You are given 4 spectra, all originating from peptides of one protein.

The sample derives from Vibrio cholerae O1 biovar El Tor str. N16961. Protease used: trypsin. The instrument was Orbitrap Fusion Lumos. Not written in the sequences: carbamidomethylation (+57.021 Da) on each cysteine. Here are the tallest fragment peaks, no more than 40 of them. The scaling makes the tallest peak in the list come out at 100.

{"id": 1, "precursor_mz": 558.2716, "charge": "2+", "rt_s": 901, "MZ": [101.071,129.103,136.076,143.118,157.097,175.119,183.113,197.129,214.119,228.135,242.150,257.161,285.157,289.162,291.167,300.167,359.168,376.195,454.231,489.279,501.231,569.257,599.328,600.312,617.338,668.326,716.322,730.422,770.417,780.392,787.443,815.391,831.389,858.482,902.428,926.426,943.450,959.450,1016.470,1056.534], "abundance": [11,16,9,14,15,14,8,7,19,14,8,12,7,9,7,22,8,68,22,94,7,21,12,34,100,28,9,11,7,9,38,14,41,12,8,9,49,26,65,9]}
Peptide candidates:
#1 VGGAYVDYGSK (near certain)
Peak annotations:
- 129.10: a2
- 136.08: immonium Y
- 157.10: b2
- 214.12: b3
- 257.16: a4
- 285.16: b4
- 291.17: y3
- 454.23: y4
- 569.26: y5
- 668.33: y6
- 831.39: y7
- 902.43: y8
- 959.45: y9
- 1016.47: y10
Probably co-isolated: INSAKDDAAGLQISNR, 3+, precursor 558.29. Ions: y1 175.12, b2 228.14, y2 289.16, y3 376.20, y4 489.28, y5 617.34, y6 730.42, y7 787.44, b8 815.39, y8 858.48, b10 943.45, b11 1056.53

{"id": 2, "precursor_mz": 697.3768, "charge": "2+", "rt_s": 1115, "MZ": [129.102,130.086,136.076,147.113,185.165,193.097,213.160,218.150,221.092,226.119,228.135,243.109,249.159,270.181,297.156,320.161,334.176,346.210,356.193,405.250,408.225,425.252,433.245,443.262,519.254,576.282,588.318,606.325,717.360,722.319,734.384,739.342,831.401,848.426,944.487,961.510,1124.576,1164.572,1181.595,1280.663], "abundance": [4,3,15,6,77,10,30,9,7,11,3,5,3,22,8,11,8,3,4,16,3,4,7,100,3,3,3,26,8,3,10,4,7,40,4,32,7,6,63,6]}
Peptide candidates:
#1 IVGYLNQYPQAK (near certain)
Peak annotations:
- 129.10: y1-H2O
- 130.09: y1-NH3
- 136.08: immonium Y
- 147.11: y1
- 185.17: a2
- 193.10: int. GY-CO
- 213.16: b2
- 218.15: y2
- 221.09: int. GY
- 226.12: int. PQ
- 228.14: int. LN
- 243.11: int. NQ
- 270.18: b3
- 297.16: int. PQA
- 320.16: int. VGY
- 334.18: int. GYL
- 346.21: y3
- 356.19: int. LNQ
- 405.25: a4
- 425.25: y4-H2O
- 433.25: b4
- 443.26: y4
- 519.25: int. YLNQ
- 606.33: y5
- 717.36: y6-NH3
- 734.38: y6
- 831.40: y7-NH3
- 848.43: y7
- 944.49: y8-NH3
- 961.51: y8
- 1124.58: y9
- 1164.57: y10-NH3
- 1181.60: y10
- 1280.66: y11

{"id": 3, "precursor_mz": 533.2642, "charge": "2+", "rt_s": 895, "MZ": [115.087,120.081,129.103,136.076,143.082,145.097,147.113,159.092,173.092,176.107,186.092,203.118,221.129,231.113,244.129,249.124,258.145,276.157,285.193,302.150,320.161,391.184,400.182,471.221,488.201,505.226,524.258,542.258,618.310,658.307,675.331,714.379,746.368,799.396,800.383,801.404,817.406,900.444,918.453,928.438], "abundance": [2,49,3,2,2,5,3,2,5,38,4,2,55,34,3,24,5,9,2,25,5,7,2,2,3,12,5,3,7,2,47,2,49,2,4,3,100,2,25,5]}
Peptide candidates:
#1 FTAAGLNDEK (near certain)
Peak annotations:
- 115.09: int. AA-CO
- 120.08: immonium F
- 129.10: y1-H2O
- 143.08: int. AA
- 145.10: int. TA-CO
- 147.11: y1
- 173.09: int. TA
- 221.13: a2
- 231.11: b2-H2O
- 244.13: int. TAA
- 249.12: b2
- 258.15: y2-H2O
- 276.16: y2
- 302.15: b3-H2O
- 320.16: b3
- 391.18: y3
- 400.18: int. GLND
- 488.20: y4-NH3
- 505.23: y4
- 524.26: p-H2O^2+
- 618.31: y5
- 675.33: y6
- 746.37: y7
- 799.40: y8-H2O
- 800.38: y8-NH3
- 817.41: y8
- 900.44: y9-H2O
- 918.45: y9

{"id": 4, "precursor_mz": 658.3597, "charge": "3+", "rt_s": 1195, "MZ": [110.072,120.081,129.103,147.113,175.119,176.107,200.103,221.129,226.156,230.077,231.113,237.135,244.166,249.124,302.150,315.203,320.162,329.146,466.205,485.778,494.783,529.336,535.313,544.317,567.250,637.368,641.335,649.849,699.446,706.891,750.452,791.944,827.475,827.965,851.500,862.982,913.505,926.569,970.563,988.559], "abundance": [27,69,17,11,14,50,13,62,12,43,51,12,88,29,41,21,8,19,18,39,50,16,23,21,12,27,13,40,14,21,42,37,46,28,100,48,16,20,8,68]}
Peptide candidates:
#1 FTAAGLNDEKVQAVTLAPK (near certain)
Peak annotations:
- 120.08: immonium F
- 129.10: y1-H2O
- 147.11: y1
- 200.10: int. QA
- 221.13: a2
- 226.16: y2-H2O
- 231.11: b2-H2O
- 244.17: y2
- 249.12: b2
- 302.15: b3-H2O
- 315.20: y3
- 320.16: b3
- 529.34: y5
- 699.45: y7
- 706.89: y13^2+
- 791.94: y15^2+
- 862.98: y17^2+
- 913.51: y18^2+
- 926.57: y9
Probably co-isolated: NDVHTLTFTLR, 2+, precursor 658.85. Ions: y1 175.12, b2 230.08, b3 329.15, b4 466.21, b5 567.25, y5 637.37, y6 750.45, y7 851.50, y8 988.56

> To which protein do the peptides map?
Outer membrane protein OmpA (VC_2213, H9L4R9).

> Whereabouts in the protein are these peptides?
FTAAGLNDEK (75-84), FTAAGLNDEKVQAVTLAPK (75-93), VGGAYVDYGSK (108-118), IVGYLNQYPQAK (230-241).

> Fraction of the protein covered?
Residue count: 42 covered of 321 total (13%).